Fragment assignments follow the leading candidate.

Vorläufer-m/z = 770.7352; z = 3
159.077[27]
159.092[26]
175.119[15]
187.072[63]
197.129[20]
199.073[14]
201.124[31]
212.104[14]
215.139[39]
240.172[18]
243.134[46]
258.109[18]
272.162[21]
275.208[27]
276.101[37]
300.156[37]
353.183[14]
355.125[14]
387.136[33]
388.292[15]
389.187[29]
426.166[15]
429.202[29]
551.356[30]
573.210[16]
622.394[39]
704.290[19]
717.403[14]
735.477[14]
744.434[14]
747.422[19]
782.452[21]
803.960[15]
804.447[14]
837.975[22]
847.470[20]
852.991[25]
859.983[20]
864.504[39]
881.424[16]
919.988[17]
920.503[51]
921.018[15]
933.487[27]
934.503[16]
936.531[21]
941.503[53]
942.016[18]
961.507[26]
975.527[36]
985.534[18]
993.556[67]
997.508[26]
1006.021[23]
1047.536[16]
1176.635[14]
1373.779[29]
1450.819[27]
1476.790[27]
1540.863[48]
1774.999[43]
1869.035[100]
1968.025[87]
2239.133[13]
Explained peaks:
y2 +KK: 275.208
y3 +L: 388.292
y4 +Y: 551.356
y5 +A: 622.394
y6 +L: 735.477
y8 +EE: 993.556
y12²⁺: 747.422
y13²⁺ +I: 803.960
y15²⁺ +M[Oxidation]Q: 941.503
y16²⁺ +E: 1006.021
y18 +DL: 2239.133
b2 +AD: 187.072
b3 +L: 300.156
b4 +E: 429.202
b6 +M[Oxidation]Q: 704.290
y12-NH3: 1476.790
y16-NH3²⁺: 997.508
a2: 159.077
a3: 272.162
int M[Oxidation]QI: 389.187
Top candidate: ADLEM[Oxidation]QIESLK[Carbamyl]EELAYLKK (fair)
Observed mass: 2309.184 Da

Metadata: Sampled organism(s): Pseudomonas aeruginosa BWHPSA046. The sample: strain: PAO1; material: total cell lysate; extract: streptavidin enrichment of desthiobiotin-clicked proteins. The protease here was trypsin. Instrument used: Q Exactive Plus. The peak lists were processed by MaxQuant, which moves fragments of known charge to their 1+ m/z.